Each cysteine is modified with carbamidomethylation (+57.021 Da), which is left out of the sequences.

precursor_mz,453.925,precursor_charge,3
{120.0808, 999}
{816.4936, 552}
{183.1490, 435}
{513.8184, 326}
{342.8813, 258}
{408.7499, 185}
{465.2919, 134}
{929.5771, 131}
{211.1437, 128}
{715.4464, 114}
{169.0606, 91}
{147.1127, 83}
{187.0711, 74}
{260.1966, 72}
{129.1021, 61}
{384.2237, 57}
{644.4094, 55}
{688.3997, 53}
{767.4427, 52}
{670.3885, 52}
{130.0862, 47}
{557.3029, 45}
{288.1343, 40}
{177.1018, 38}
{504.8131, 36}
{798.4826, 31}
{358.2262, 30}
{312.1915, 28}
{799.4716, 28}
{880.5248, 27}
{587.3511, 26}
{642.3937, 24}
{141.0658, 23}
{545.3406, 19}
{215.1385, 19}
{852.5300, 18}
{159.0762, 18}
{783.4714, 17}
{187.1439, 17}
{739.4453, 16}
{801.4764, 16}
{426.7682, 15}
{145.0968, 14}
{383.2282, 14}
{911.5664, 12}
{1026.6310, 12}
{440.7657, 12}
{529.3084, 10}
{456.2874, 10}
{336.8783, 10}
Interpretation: EGFPITAVREIK (99%)
Modifications: none
Elemental formula: C62H102N16O18
Calculated mass: 1358.7558 Da
Intensity explained: 88%
Measured neutral mass: 1358.753 Da
Residues whose order the peaks leave open: E1-G2, R9-E10
Interpreted peaks:
  120.0808 F immonium
  129.1021 y1-H2O+
  130.0862 y1-NH3+
  147.1127 y1+
  159.0762 a2+
  169.0606 b2-H2O+
  183.1490 int. PI-CO
  187.0711 b2+
  187.1439 int. IT-CO
  211.1437 int. PI
  215.1385 int. IT
  260.1966 y2+
  312.1915 int. PIT
  342.8813 y9+++
  358.2262 y6++
  383.2282 int. PITA
  408.7499 y7++
  456.2874 y8-H2O++
  465.2919 y8++
  504.8131 y9-H2O++
  513.8184 y9++
  545.3406 y4+
  587.3511 y10++
  644.4094 y5+
  715.4464 y6+
  798.4826 y7-H2O+
  799.4716 y7-NH3+
  816.4936 y7+
  911.5664 y8-H2O+
  929.5771 y8+
  1026.6310 y9+

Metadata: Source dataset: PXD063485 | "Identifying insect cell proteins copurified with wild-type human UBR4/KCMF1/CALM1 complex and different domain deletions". The sample was taken from Trichoplusia ni. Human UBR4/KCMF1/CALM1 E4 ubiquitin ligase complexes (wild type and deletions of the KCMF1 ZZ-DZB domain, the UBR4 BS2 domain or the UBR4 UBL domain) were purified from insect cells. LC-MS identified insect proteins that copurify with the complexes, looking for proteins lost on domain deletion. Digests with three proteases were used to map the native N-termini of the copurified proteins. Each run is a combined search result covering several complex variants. Conditions of this sample: strain: High Five cells; material: purified recombinant human UBR4/KCMF1/CALM1 complex with copurified insect proteins; extract: HisTrap affinity and size-exclusion purification. Proteins were subjected to digestion with trypsin. The spectra come from Orbitrap Exploris 480, and fragmentation was by HCD.